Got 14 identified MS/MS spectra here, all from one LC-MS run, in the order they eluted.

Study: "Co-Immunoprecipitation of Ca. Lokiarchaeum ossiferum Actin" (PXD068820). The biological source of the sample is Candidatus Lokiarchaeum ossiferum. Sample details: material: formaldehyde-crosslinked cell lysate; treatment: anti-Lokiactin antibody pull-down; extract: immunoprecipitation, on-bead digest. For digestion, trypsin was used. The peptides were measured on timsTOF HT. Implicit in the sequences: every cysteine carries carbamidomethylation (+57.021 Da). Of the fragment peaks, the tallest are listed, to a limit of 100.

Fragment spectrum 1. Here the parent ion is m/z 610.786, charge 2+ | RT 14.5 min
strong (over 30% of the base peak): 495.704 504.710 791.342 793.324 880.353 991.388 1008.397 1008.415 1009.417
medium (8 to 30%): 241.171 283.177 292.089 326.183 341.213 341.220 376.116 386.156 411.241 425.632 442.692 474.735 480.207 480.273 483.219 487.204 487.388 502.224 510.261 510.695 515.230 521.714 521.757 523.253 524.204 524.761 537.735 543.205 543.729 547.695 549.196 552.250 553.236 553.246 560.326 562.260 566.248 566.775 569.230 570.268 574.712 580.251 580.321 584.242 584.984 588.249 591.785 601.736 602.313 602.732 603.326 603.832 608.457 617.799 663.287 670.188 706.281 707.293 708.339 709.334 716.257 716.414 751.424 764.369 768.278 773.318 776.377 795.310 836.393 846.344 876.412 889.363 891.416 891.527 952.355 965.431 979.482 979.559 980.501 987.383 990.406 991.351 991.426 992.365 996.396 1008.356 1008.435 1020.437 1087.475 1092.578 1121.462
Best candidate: VLQSSDEGEEK (prob. 0.90)
Organism: Candidatus Lokiarchaeum
Peak assignments:
706.281 y6
793.324 y7
880.353 y8
1008.415 y9
504.710 y9^2
341.220 b3
990.406 y9-H2O
991.388 y9-NH3
495.704 y9-H2O^2
552.250 y10-H2O^2
1009.417 y9 iso1

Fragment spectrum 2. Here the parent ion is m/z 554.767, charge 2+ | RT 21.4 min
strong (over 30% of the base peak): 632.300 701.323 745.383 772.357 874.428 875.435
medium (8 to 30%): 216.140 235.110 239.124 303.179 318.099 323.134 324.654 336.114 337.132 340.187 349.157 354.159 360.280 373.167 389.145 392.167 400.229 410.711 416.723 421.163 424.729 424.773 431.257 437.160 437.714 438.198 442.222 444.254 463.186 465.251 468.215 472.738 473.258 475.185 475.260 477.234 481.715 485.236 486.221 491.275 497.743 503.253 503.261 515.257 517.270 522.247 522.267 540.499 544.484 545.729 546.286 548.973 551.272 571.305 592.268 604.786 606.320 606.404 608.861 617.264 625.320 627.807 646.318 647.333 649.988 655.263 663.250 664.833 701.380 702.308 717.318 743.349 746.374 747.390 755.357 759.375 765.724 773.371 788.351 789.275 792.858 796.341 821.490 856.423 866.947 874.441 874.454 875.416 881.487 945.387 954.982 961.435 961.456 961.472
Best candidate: FSELEQNNK (prob. 0.98)
Organism: Candidatus Lokiarchaeum
Peak assignments:
503.261 y4
632.300 y5
745.383 y6
874.428 y7
437.714 y7^2
961.456 y8
235.110 b2
477.234 b4
856.423 y7-H2O
717.318 b6-NH3
945.387 b8-NH3

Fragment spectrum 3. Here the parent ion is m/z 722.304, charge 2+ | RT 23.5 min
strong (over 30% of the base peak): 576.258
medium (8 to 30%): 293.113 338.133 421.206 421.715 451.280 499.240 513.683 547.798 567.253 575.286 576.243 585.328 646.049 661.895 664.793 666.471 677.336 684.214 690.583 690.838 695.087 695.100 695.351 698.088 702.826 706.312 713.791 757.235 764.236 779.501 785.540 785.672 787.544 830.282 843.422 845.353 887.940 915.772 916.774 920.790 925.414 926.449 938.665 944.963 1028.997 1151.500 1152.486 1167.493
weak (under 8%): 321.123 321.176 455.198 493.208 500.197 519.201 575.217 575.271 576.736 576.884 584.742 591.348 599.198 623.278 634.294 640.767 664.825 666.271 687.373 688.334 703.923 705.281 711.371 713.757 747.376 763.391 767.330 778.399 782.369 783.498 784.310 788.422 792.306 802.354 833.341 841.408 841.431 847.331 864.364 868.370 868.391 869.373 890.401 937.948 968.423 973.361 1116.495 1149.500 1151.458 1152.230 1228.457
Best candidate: YEPEGTDYENAR (prob. 0.99)
Organism: Candidatus Lokiarchaeum
Peak assignments:
767.330 y6
868.370 y7
925.414 y8
1151.500 y10
576.258 y10^2
640.767 y11^2
293.113 b2
519.201 b4
792.306 b7
634.294 y5-H2O
567.253 y10-H2O^2
713.791 p-NH3^2

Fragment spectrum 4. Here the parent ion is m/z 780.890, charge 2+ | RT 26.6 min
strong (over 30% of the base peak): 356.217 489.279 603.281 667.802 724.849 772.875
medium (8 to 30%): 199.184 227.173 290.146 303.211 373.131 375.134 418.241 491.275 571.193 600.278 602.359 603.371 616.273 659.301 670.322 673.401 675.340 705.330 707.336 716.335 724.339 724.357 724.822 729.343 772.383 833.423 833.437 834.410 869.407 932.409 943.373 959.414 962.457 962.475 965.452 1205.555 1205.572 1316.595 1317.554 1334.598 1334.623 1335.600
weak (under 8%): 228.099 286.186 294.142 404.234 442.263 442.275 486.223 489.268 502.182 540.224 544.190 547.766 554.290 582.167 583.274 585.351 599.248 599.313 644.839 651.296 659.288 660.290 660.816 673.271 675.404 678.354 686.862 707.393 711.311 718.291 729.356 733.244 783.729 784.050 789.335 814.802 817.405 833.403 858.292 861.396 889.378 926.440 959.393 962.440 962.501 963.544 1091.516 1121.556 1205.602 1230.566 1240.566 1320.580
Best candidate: IIENEECALADRK (prob. 0.99)
Organism: Candidatus Lokiarchaeum
Peak assignments:
303.211 y2
418.241 y3
489.279 y4
602.359 y5
673.401 y6
833.423 y7
962.475 y8
1091.516 y9
1205.555 y10
603.281 y10^2
1334.598 y11
667.802 y11^2
724.339 y12^2
227.173 b2
356.217 b3
599.313 b5
959.414 b8
286.186 y2-NH3
1316.595 y11-H2O
1317.554 y11-NH3
659.288 y11-NH3^2
711.311 b6-NH3
1240.566 b11-H2O
199.184 a2
772.383 p-NH3^2
1335.600 y11 iso1

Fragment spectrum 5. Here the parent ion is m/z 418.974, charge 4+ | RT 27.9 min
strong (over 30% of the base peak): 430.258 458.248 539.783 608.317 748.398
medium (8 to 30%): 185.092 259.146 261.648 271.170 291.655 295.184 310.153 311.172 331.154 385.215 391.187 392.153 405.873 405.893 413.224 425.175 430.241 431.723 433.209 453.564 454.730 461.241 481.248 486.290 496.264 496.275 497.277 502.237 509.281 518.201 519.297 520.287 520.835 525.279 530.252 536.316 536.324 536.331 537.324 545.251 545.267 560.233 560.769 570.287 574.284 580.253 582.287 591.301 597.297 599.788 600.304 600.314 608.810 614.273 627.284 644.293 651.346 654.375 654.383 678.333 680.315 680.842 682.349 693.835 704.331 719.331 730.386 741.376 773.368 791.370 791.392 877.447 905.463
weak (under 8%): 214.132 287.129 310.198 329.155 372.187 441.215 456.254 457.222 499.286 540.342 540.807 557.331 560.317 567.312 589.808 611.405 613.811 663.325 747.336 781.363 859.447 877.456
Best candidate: RGPFHSSRPDTFLR (prob. 0.99)
Organism: Candidatus Lokiarchaeum
Peak assignments:
536.316 y4
651.346 y5
748.398 y6
496.275 y8^2
539.783 y9^2
608.317 y10^2
405.873 y10^3
730.386 y12^2
214.132 b2
458.248 b4
682.349 b6
519.297 y4-NH3
454.730 b8-NH3^2
560.769 b10-NH3^2
741.376 b13-NH3^2
430.258 a4
574.284 int. PDTFL

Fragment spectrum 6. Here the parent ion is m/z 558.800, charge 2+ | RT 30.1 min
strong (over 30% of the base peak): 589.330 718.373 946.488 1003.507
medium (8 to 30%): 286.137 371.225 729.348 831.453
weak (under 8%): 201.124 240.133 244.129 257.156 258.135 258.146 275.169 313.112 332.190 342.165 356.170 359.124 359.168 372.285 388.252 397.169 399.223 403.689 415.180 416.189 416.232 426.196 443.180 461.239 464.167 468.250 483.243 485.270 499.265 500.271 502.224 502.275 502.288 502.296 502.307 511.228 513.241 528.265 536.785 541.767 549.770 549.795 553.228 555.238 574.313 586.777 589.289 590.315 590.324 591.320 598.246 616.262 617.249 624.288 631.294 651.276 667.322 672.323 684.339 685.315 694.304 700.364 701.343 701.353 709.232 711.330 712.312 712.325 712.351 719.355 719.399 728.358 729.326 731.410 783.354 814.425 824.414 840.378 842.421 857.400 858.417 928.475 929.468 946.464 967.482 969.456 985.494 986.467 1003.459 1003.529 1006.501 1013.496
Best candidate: IGDLESNLQK (prob. 0.99)
Organism: Candidatus Lokiarchaeum
Peak assignments:
275.169 y2
388.252 y3
502.296 y4
589.330 y5
718.373 y6
831.453 y7
416.232 y7^2
946.488 y8
1003.507 y9
286.137 b3
399.223 b4
528.265 b5
729.348 b7
842.421 b8
371.225 y3-NH3
485.270 y4-NH3
700.364 y6-H2O
701.343 y6-NH3
814.425 y7-NH3
928.475 y8-H2O
929.468 y8-NH3
985.494 y9-H2O
986.467 y9-NH3
711.330 b7-H2O
712.312 b7-NH3
824.414 b8-H2O
258.146 a3
500.271 a5
549.795 p-H2O^2
415.180 int. GDLE

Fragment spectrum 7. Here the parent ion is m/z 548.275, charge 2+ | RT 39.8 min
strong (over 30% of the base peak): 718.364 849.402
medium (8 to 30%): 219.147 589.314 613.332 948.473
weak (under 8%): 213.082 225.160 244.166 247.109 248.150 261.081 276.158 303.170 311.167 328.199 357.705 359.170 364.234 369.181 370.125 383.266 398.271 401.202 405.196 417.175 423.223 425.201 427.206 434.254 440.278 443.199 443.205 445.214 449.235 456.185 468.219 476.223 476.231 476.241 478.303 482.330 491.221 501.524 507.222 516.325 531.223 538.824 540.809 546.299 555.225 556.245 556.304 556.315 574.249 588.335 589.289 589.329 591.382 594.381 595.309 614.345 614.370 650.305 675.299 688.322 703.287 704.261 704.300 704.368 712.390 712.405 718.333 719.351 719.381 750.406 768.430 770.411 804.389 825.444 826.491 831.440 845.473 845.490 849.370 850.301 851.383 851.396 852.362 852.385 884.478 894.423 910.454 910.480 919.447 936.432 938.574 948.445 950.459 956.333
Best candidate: FVMELAEEK (prob. 0.99)
Organism: Candidatus Lokiarchaeum
Peak assignments:
276.158 y2
405.196 y3
476.231 y4
589.314 y5
718.364 y6
849.402 y7
425.201 y7^2
948.473 y8
507.222 b4
219.147 a2

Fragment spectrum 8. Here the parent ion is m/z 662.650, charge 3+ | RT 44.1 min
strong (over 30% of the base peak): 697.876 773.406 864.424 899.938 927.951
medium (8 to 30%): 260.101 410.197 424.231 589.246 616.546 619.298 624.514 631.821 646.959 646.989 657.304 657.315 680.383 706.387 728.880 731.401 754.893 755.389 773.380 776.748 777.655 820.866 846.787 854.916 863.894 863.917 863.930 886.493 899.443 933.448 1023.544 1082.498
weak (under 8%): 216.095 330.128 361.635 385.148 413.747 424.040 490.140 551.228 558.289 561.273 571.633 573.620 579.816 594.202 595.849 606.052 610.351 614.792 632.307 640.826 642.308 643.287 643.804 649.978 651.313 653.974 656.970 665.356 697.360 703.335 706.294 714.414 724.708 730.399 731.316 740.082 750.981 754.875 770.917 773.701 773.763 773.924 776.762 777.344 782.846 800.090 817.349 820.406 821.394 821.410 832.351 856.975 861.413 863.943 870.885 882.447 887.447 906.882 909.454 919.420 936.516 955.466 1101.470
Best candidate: MGASMDLQEHLPDVDTVK (prob. 0.99)
Organism: Candidatus Lokiarchaeum
Peak assignments:
773.406 y7
886.493 y8
1023.544 y9
640.826 y11^2
697.360 y12^2
754.875 y13^2
820.406 y14^2
863.917 y15^2
899.443 y16^2
927.951 y17^2
260.101 b3
706.294 b7
870.885 b16^2
755.389 y7-H2O
631.821 y11-H2O^2
632.307 y11-NH3^2
854.916 y15-H2O^2
656.970 p-NH3^3
330.128 int. DVD
657.304 p-NH3^3 iso1

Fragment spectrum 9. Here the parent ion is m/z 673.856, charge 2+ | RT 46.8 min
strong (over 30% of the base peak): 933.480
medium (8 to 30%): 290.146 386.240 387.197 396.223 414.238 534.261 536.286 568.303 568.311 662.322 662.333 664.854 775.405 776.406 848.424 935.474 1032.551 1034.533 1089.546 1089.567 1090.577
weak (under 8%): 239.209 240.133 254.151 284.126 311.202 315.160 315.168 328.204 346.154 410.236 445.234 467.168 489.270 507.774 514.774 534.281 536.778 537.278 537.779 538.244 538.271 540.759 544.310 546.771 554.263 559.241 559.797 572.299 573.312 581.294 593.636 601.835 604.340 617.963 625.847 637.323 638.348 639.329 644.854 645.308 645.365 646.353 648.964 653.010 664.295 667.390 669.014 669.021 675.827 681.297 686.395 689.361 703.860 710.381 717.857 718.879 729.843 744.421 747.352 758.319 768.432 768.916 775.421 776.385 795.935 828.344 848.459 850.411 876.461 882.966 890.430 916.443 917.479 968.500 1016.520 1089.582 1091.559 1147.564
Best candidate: SGIGVGTLQFPDR (prob. 0.99)
Organism: Candidatus Lokiarchaeum
Peak assignments:
290.146 y2
387.197 y3
534.261 y4
662.322 y5
775.405 y6
876.461 y7
933.480 y8
1032.551 y9
1089.567 y10
601.835 y11^2
315.168 b4
414.238 b5
572.299 b7
645.308 y5-NH3
916.443 y8-NH3
507.774 y9-H2O^2
536.286 y10-H2O^2
536.778 y10-NH3^2
240.133 b3-H2O
396.223 b5-H2O
667.390 b8-H2O
386.240 a5
544.310 a7
664.854 p-H2O^2
537.278 y10-NH3^2 iso1
776.406 y6 iso1
1090.577 y10 iso1

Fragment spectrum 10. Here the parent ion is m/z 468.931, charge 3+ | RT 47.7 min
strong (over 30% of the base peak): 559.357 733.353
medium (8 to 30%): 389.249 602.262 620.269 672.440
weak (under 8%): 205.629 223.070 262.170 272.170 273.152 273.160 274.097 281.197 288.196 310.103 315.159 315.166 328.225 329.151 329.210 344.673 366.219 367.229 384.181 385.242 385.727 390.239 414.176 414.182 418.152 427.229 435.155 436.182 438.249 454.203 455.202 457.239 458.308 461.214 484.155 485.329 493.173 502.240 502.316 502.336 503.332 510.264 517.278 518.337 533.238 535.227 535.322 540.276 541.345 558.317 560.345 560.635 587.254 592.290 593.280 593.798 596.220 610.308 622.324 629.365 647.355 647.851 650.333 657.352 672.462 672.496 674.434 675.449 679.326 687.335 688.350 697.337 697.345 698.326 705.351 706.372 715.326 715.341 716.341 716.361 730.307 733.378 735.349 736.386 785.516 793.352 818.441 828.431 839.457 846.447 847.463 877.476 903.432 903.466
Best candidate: KGESMSLIGLTLR (prob. 0.99)
Organism: Candidatus Lokiarchaeum
Peak assignments:
389.249 y3
502.336 y4
559.357 y5
672.440 y6
785.516 y7
315.166 b3
533.238 b5
620.269 b6
733.353 b7
846.447 b8
903.466 b9
541.345 y5-H2O
384.181 b4-H2O
602.262 b6-H2O
715.341 b7-H2O
828.431 b8-H2O
818.441 a8
328.225 int. LTL
385.242 int. IGLT
435.155 int. ESMS

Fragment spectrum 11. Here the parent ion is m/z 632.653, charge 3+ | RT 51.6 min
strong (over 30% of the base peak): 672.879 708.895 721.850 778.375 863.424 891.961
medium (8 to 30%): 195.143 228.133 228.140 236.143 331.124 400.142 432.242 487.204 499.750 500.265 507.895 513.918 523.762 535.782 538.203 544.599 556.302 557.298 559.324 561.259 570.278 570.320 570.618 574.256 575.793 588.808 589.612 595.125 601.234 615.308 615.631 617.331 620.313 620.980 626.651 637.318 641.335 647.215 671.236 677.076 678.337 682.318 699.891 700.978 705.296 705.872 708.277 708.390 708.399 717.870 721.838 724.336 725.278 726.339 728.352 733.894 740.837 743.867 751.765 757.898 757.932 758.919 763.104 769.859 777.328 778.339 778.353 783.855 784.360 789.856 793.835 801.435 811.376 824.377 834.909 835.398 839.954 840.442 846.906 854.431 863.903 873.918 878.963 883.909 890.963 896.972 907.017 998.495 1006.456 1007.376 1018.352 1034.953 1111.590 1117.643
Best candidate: GIGINSDQLDEILHESR (prob. 0.90)
Organism: Candidatus Lokiarchaeum
Peak assignments:
641.335 y5
998.495 y8
499.750 y8^2
1111.590 y9
556.302 y9^2
620.313 y10^2
778.375 y13^2
834.909 y14^2
863.424 y15^2
228.133 b3
769.859 y13-NH3^2
854.431 y15-H2O^2
626.651 p-H2O^3
331.124 int. SDQ

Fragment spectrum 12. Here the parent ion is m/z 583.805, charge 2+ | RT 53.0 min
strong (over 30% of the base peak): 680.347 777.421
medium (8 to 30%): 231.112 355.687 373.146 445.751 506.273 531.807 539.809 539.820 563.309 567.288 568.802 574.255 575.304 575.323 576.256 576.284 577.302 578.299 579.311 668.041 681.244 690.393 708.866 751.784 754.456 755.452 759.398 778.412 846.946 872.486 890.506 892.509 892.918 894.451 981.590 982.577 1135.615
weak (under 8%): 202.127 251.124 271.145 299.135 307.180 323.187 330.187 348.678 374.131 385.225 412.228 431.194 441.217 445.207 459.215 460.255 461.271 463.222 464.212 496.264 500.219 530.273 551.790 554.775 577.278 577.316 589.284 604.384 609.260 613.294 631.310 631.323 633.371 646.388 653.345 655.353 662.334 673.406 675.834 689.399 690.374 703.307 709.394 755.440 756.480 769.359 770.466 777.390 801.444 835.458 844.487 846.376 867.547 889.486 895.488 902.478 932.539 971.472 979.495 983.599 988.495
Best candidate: EFISILGMEK (prob. 0.99)
Organism: Candidatus Lokiarchaeum
Peak assignments:
464.212 y4
577.302 y5
690.393 y6
777.421 y7
890.506 y8
445.751 y8^2
759.398 y7-H2O
872.486 y8-H2O
459.215 b4-H2O
575.304 p-NH3^2
431.194 int. LGME

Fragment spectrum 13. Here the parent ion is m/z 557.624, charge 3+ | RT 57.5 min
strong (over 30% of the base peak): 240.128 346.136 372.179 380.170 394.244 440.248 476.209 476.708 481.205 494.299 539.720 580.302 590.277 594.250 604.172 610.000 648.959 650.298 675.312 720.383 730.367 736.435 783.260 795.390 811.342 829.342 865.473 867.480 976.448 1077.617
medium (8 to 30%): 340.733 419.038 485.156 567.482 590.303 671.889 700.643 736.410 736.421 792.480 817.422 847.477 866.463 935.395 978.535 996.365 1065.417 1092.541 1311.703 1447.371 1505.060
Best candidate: GSTNAYVLEELYALK (prob. 0.90)
Organism: Candidatus Lokiarchaeum
Peak assignments:
494.299 y4
736.421 y6
865.473 y7
978.535 y8
1077.617 y9
1311.703 y11
594.250 b6
675.312 b7-H2O

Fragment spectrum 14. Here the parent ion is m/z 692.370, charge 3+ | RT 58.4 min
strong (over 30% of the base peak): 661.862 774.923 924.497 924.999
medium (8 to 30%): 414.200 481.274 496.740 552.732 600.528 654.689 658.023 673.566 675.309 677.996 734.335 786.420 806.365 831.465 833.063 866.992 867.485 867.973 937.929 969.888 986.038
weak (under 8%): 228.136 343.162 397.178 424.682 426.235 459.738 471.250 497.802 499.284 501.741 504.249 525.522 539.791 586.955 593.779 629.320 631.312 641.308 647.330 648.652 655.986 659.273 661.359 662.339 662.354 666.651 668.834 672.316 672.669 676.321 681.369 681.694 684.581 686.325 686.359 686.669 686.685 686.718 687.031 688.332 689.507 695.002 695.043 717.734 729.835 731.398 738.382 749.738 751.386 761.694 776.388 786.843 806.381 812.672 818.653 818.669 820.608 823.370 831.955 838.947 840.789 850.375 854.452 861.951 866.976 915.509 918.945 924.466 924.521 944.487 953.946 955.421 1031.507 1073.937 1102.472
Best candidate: NLDAINIPFYKPTWNIR (prob. 0.90)
Organism: Candidatus Lokiarchaeum
Peak assignments:
661.359 y10^2
774.923 y12^2
831.465 y13^2
866.976 y14^2
924.497 y15^2
228.136 b2
343.162 b3
414.200 b4
924.999 y15^2 iso1